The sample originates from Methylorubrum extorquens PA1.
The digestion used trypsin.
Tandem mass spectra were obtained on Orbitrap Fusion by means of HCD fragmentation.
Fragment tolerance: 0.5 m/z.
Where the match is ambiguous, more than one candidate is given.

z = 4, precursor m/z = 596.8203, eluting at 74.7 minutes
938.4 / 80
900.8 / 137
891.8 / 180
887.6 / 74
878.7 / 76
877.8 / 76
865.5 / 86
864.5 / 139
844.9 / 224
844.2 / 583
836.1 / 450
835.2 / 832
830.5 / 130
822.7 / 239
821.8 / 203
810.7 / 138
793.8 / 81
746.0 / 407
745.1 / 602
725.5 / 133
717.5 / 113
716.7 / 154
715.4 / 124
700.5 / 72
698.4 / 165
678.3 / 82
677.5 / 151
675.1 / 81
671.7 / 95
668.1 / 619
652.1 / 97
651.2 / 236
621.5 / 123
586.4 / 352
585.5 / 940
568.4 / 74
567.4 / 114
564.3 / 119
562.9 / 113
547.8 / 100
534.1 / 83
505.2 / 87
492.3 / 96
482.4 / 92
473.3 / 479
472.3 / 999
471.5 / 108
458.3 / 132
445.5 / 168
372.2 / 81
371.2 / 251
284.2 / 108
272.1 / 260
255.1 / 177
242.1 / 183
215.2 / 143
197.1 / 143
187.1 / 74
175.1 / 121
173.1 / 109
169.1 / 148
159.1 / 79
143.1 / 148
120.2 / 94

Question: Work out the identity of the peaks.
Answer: 175.1 [y1 +R], 272.1 [y2 +P], 371.2 [y3 +V], 472.3 [y4 +T], 585.5 [y5 +L], 698.4 [y6 +I], 143.1 [b2 +AA], 242.1 [b3 +V], 492.3 [b5 +LH], 621.5 [b6 +E], 716.7 [b13++], 745.1 [b14++ +G], 844.2 [b16++ +PT], 567.4 [y5-H2O], 120.2 [imm(F)], 372.2 [y3 13C], 586.4 [y5 13C]

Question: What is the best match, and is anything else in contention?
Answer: AAVLHEGGFRFDMGPTILTVPR [confident]

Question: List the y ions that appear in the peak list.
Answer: y1, y2, y3, y4, y5 and y6.

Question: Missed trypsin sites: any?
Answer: The peptide has 1, after R10.

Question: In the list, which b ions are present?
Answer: b2, b3, b5, b6, b13, b14 and b16.